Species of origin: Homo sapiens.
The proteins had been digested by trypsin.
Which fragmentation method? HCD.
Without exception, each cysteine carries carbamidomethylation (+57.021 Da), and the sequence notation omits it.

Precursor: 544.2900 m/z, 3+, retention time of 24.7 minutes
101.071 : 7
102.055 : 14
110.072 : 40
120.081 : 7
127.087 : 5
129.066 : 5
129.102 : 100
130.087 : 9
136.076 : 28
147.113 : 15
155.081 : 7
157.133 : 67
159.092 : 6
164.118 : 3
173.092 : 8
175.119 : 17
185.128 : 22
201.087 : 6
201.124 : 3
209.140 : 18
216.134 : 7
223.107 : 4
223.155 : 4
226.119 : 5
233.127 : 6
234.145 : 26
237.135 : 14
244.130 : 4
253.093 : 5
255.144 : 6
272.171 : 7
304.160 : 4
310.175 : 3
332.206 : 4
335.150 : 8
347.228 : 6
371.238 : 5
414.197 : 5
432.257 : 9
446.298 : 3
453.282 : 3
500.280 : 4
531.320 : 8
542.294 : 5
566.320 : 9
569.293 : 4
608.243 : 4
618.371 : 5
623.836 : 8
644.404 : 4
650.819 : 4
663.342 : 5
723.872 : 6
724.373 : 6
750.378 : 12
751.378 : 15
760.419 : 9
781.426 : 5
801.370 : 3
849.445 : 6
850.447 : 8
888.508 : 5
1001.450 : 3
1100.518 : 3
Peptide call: ALAEN[+0.9840]SGVKANEVISK
Confidence: highly likely
Mods: deamidation on N5
Formula: C69H119N19O26
Calculated monoisotopic mass: 1629.8574 Da
Share of listed intensity explained: 49%
Bonds covered: 9 of 15
Protein match: T-complex protein 1 subunit theta (CCT8, P50990)
Ions assigned:
101.071 : 7 "?"
102.055 : 14 "imm(E)"
110.072 : 40 "?"
120.081 : 7 "?"
127.087 : 5 "?"
129.066 : 5 "?"
129.102 : 100 "y1-H2O"
130.087 : 9 "y1-NH3"
136.076 : 28 "?"
147.113 : 15 "y1"
155.081 : 7 "?"
157.133 : 67 "a2"
159.092 : 6 "?"
164.118 : 3 "?"
173.092 : 8 "?"
175.119 : 17 "?"
185.128 : 22 "b2"
201.087 : 6 "?"
201.124 : 3 "?"
209.140 : 18 "?"
216.134 : 7 "y2-H2O"
223.107 : 4 "?"
223.155 : 4 "?"
226.119 : 5 "internal SGV-H2O"
233.127 : 6 "?"
234.145 : 26 "y2"
237.135 : 14 "?"
244.130 : 4 "internal SGV"
253.093 : 5 "?"
255.144 : 6 "?"
272.171 : 7 "?"
304.160 : 4 "?"
310.175 : 3 "?"
332.206 : 4 "?"
335.150 : 8 "?"
347.228 : 6 "y3"
371.238 : 5 "?"
414.197 : 5 "internal ANEV"
432.257 : 9 "?"
446.298 : 3 "y4"
453.282 : 3 "?"
500.280 : 4 "?"
531.320 : 8 "?"
542.294 : 5 "?"
566.320 : 9 "y11++"
569.293 : 4 "?"
608.243 : 4 "?"
618.371 : 5 "?"
623.836 : 8 "y12++"
644.404 : 4 "?"
650.819 : 4 "?"
663.342 : 5 "?"
723.872 : 6 "y14++"
724.373 : 6 "y14++ M+1"
750.378 : 12 "?"
751.378 : 15 "?"
760.419 : 9 "y7"
781.426 : 5 "?"
801.370 : 3 "?"
849.445 : 6 "?"
850.447 : 8 "?"
888.508 : 5 "y8"
1001.450 : 3 "?"
1100.518 : 3 "?"